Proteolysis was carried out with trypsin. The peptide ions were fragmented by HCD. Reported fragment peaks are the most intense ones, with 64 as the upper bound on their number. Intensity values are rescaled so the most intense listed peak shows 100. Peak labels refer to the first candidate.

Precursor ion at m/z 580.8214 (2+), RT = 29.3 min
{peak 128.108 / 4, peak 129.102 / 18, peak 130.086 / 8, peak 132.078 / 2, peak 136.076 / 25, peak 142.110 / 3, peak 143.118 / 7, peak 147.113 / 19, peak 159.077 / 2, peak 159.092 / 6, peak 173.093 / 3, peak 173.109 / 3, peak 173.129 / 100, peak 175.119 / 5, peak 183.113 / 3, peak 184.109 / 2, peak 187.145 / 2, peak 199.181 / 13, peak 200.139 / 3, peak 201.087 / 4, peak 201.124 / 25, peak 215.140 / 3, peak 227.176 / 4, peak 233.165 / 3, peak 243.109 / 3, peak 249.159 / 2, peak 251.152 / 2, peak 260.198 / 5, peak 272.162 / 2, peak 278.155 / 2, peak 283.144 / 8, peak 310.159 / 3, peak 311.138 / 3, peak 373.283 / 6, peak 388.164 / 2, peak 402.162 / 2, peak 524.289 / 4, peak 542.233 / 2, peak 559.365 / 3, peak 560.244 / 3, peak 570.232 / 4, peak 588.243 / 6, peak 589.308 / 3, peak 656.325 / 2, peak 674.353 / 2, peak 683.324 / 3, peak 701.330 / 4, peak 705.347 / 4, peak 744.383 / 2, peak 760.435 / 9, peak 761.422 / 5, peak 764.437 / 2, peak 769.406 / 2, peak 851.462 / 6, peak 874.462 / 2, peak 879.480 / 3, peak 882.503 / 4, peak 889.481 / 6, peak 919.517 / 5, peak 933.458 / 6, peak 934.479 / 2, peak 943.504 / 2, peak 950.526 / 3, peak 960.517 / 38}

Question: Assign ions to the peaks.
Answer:
147.113 y1+ +K
260.198 y2+ +L
373.283 y3+ +I
559.365 y4+ +W
760.435 y6+ +NS
889.481 y7+ +E
960.517 y8+ +A
201.124 b2+ +TV
272.162 b3+ +A
129.102 y1-H2O+
130.086 y1-NH3+
183.113 b2-H2O+
173.129 a2+
173.093 int AE-CO
199.181 int IL-CO
201.087 int AE
227.176 int IL
388.164 int NSW
402.162 int AENS
159.092 imm(W)

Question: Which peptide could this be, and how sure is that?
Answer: TVAENSWILK, probability 99%

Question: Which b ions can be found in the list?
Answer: b2 and b3.